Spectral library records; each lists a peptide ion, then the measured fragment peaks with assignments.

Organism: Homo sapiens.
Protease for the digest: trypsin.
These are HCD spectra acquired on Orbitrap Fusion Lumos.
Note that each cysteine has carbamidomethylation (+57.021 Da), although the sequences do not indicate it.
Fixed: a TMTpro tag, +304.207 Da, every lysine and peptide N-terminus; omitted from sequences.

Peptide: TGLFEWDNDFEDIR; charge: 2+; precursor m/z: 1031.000
110.071 5
120.081 40 F immonium
175.119 15 y1
178.399 5
178.404 57
178.410 94
201.123 6
230.170 11
233.180 5
235.108 22
253.093 7
263.103 49
288.203 62 y2
305.214 11 tag ion
306.145 9
334.140 100
364.149 4
388.288 6
403.230 4 y3
406.262 7 b1
451.320 40
481.208 33
502.770 6
560.785 7
566.347 25
576.368 8 b3
580.276 7
665.323 6
665.415 7
679.340 17 y5
691.833 6
723.436 5 b4
731.262 6
742.356 13
752.446 25
764.391 6
791.890 4
852.477 6 b5
853.480 7 b5 iso1
865.422 4
867.474 16
908.409 10 y7
909.411 17
1004.532 15
1021.492 8
1022.990 7
1119.558 7
1120.560 12
1155.589 5
1210.515 6
1234.584 7
1235.585 8
1311.532 8
1381.653 6
1382.654 12 b9
1482.697 9
1483.703 15
1497.631 4
1582.771 4
1612.660 5
1890.833 5
1901.850 8
1905.851 5
1907.860 9
Posterior probability: 99%

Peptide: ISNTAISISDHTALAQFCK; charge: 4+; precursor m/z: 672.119
110.071 8 H immonium
120.081 60 F immonium
165.102 7
178.404 23
178.410 33
230.170 7
231.113 6
297.174 5
305.215 11 tag ion
306.179 26 y2++
337.712 9
351.709 23
360.715 13
379.714 8 y3++
387.228 16
388.289 7
418.299 23 b1
434.738 9
451.321 92 y1
505.332 12 b2
611.352 100 y2
619.375 22 b3
625.295 7
640.379 25
696.332 5
702.412 14 b4-H2O
708.396 7
712.327 10
720.422 20 b4
722.393 15 b11++
750.905 8
758.421 61 y3
763.912 12 b12-H2O++
764.414 13 b12-H2O++ iso1
772.917 32 b12++
786.422 9
791.460 50 b5
794.438 5
799.430 38 b13-H2O++
808.435 48 b13++
808.937 53 b13++ iso1
825.410 11
850.980 8
855.973 8 b14-H2O++
864.978 47 b14++
865.479 57 b14++ iso1
869.454 9 y4-NH3
886.483 6 y4
891.473 5
896.448 7
900.496 32 b15++
904.544 13 b6
909.010 6
938.493 5
957.516 7 y5
964.526 15 b16++
973.565 6 b7-H2O
991.578 6 b7
1009.530 5
1024.507 5
1182.729 11
1186.739 7
1188.745 11
1306.720 15 b10
Posterior probability: 99%

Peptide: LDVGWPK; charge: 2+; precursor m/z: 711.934
110.071 7
120.081 5
159.092 3 W immonium
166.086 2
175.119 2
178.402 2
178.408 56
230.170 13
232.177 4
233.180 6
276.101 2
305.214 14 tag ion
306.693 2
335.204 9
376.723 3
387.237 3
388.288 5
390.304 7 a1
393.256 2
394.254 2
408.722 10
418.299 17 b1
423.539 3
451.267 4
451.320 22 y1
457.221 3
465.264 4
466.553 6
489.336 2
533.326 33 b2
548.373 100 y2
550.389 5
555.357 2
566.275 2
572.312 4
604.399 3 a3
632.394 14 b3
634.804 3
649.420 2
659.438 2
662.879 6
667.327 3
686.364 2
689.415 31 b4
699.325 4
702.924 3 prec-H2O++
723.868 2
734.452 9 y3
755.867 2
791.474 15 y4
831.507 3
847.499 30 a5
875.494 36 b5
890.541 11 y5
1005.567 8 y6
1118.652 3
1190.685 2
1193.696 4
1260.730 4
1261.725 14
1262.721 18
1265.732 10
1266.735 12
1267.740 15
Posterior probability: 99%

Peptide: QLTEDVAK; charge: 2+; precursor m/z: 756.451
150.751 2
174.153 2
178.402 6
178.409 71
179.170 3
230.170 31
232.177 7
233.180 11
248.194 3
305.214 23 tag ion
388.288 6
405.278 12 a1
433.273 74 b1
436.255 4
451.320 54 y1
518.362 9 a2
522.358 47 y2
546.358 33 b2
550.298 6
564.404 3
621.426 48 y3
629.395 2 b3-H2O
647.405 19 b3
734.438 4
736.453 29 y4
747.444 15 prec-H2O++
758.438 2 b4-H2O
776.394 2
776.448 23 b4
847.483 3 y5-H2O
865.496 19 y5
891.475 100 b5
924.509 3
948.441 5
948.530 3 y6-H2O
962.548 11 a6
966.543 37 y6
990.543 50 b6
1033.585 3 a7
1043.573 2 b7-H2O
1061.581 45 b7
1079.625 37 y7
1126.605 3
1189.672 3
1190.658 4
1201.657 3
1207.684 14
1264.712 3
1279.719 7
1282.729 15
1321.730 3
1326.742 2
1331.751 2
1332.743 5
1333.740 10
1336.748 6
1337.754 6
1338.757 8
1349.763 20
1350.758 63
1351.755 77
1354.765 52
1356.773 74
1382.757 3
Posterior probability: 99%

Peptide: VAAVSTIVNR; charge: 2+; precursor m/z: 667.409
110.071 8
156.077 3
158.092 3 y1-NH3
175.119 24 y1
178.405 38
178.412 14
230.170 11
233.180 4
235.119 7
253.130 6
272.136 9 y2-NH3
289.162 4 y2
305.215 16 tag ion
357.727 3
371.204 4 y3-NH3
376.289 14 a1
388.231 4 y3
388.288 6
399.246 5
404.284 30 b1
408.251 7
418.299 3
451.321 14
475.321 11 b2
517.368 4
546.358 19 b3
580.363 5
602.363 3 y5
645.427 12 b4
654.427 3
658.406 6 prec-H2O++
658.898 7 prec-NH3++
689.394 8 y6
714.448 4 b5-H2O
732.459 7 b5
748.418 10
788.464 7 y7
815.496 14 b6-H2O
833.506 10 b6
847.488 3
859.500 11 y8
928.581 6 b7-H2O
930.537 47 y9
946.590 5 b7
968.587 4
1029.606 10
1045.658 4 b8
1101.640 6
1104.650 14
1155.655 8
1158.666 3
1159.671 8
1160.672 8
1161.672 12
1171.680 20
1172.677 69
1173.676 81
1176.687 73
1177.690 78
1178.694 100
1201.672 4
1203.680 4
1204.681 6
1205.685 6
Posterior probability: 99%

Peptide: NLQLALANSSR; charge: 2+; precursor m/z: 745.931
158.092 4 y1-NH3
175.119 19 y1
178.404 28
178.411 34
230.170 15
232.176 3
233.180 5
262.151 4 y2
305.214 9 tag ion
332.157 4 y3-NH3
349.183 4 y3
387.245 9
391.263 3 a1
419.258 26 b1
422.765 10
433.273 3
446.199 6 y4-NH3
451.321 4
463.226 4 y4
504.347 7 a2
532.342 15 b2
534.263 8 y5
601.342 27
633.335 13
647.348 6 y6
660.401 23 b3
661.385 8
718.385 13 y7
718.427 3
736.929 12 prec-H2O++
737.420 26 prec-NH3++
773.486 11 b4
829.455 3
831.469 16 y8
844.523 25 b5
889.496 6
890.500 11
942.503 3 y9-NH3
957.607 11 b6
959.527 18 y9
961.536 6
1028.643 7 b7
1072.608 19 y10
1142.687 4 b8
1169.626 4
1186.652 11
1243.673 3
1258.686 10
1261.695 17
1311.706 5
1312.698 13
1315.710 5
1316.713 10
1318.715 13
1328.725 34
1329.723 89
1330.722 100
1333.733 67
1334.735 76
1335.740 98
1357.717 3
1358.718 5
1361.727 5
1362.730 6
Posterior probability: 90%